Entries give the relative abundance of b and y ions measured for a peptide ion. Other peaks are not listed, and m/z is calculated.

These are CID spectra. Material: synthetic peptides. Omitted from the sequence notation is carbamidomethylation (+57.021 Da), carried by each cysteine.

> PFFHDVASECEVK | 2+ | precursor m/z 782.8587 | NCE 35
[245.128,12] (b2)
[246.181,8] (y2)
[372.179,1] (b6++)
[375.224,2] (y3)
[376.168,1] (y6++)
[392.197,13] (b3)
[451.214,1] (b8++)
[461.221,3] (y8++)
[515.735,1] (b9++)
[529.256,20] (b4)
[535.254,19] (y4)
[587.264,35] (y10++)
[595.750,5] (b10++)
[644.283,47] (b5)
[660.798,100] (y11++)
[664.297,12] (y5)
[709.806,6] (b12++)
[734.332,31] (y12++)
[743.351,42] (b6)
[751.329,47] (y6)
[814.388,28] (b7)
[822.366,70] (y7)
[901.420,9] (b8)
[921.435,62] (y8)
[1030.463,17] (b9)
[1036.462,88] (y9)
[1173.521,58] (y10)
[1190.494,6] (b10)
[1319.536,22] (b11)
[1320.589,40] (y11)
[1418.604,13] (b12)
[1467.657,1] (y12)

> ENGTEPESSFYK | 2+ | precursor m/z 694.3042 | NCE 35
[244.093,1] (b2)
[301.114,1] (b3)
[310.176,2] (y2)
[380.679,1] (y6++)
[402.162,1] (b4)
[429.206,1] (y7++)
[457.245,2] (y3)
[531.205,6] (b5)
[544.251,4] (y9++)
[544.277,4] (y4)
[572.761,3] (y10++)
[628.257,1] (b6)
[629.783,2] (y11++)
[631.309,7] (y5)
[757.300,1] (b7)
[760.351,1] (y6)
[844.332,1] (b8)
[857.404,100] (y7)
[931.364,1] (b9)
[986.447,14] (y8)
[1078.432,1] (b10)
[1087.494,2] (y9)
[1144.516,6] (y10)
[1241.496,1] (b11)
[1258.559,1] (y11)

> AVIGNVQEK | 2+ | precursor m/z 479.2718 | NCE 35
[147.113,1] (y1)
[171.113,13] (b2)
[276.155,2] (y2)
[284.197,8] (b3)
[341.218,3] (b4)
[394.219,100] (y7++)
[404.214,4] (y3)
[443.753,2] (y8++)
[455.261,2] (b5)
[503.282,2] (y4)
[554.330,2] (b6)
[617.325,6] (y5)
[674.347,36] (y6)
[682.388,1] (b7)
[787.431,47] (y7)
[811.431,2] (b8)
[886.499,1] (y8)